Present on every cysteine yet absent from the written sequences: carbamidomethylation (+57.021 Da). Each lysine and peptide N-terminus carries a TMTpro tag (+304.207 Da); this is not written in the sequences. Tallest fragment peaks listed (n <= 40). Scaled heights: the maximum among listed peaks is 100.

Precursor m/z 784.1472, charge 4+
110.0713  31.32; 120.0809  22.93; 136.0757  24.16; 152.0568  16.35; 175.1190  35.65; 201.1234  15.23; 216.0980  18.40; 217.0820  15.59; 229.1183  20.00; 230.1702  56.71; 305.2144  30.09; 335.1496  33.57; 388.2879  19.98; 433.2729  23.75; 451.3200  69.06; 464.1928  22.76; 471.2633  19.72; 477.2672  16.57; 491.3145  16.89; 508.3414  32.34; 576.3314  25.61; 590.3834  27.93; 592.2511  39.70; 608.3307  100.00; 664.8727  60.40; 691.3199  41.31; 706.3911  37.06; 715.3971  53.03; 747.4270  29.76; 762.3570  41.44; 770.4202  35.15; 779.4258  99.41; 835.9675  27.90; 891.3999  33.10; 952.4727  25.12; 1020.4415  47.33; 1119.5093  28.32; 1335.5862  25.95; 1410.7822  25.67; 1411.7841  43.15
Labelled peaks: 175.1190 (y1 +R), 335.1496 (y2 +C), 464.1928 (y3 +E), 592.2511 (y4 +Q), 691.3199 (y5 +V), 762.3570 (y6 +A), 891.3999 (y7 +E), 1020.4415 (y8 +E), 1119.5093 (y9 +V), 1335.5862 (y11 +SE), 608.3307 (b5++), 664.8727 (b6++ +L), 715.3971 (b7++ +T), 779.4258 (b8++ +Q), 835.9675 (b9++ +L), 1411.7841 (b7-H2O), 706.3911 (b7-H2O++), 770.4202 (b8-H2O++), 201.1234 (int. DL-CO), 216.0980 (int. QS), 217.0820 (int. ES), 229.1183 (int. DL), 305.2144 (cleaved tag)
Rank 1: KM[+15.9949]ESDLTQLQSEVEEAVQECR [0.99]
Elemental formula: C117[13C]14H219N31[15N]4O48S2
Calculated mass: 3132.5564 Da
Share of listed intensity explained: 65%
Protein match: Myosin-6 (MYH6, P13533)
Stretches of unproven order: K1-D5, S11-E12

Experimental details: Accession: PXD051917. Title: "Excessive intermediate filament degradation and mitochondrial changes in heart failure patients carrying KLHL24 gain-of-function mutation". Taxon: Homo sapiens. Digestion protease: trypsin. The instrument in this experiment was Orbitrap Exploris 480; ions were fragmented by HCD.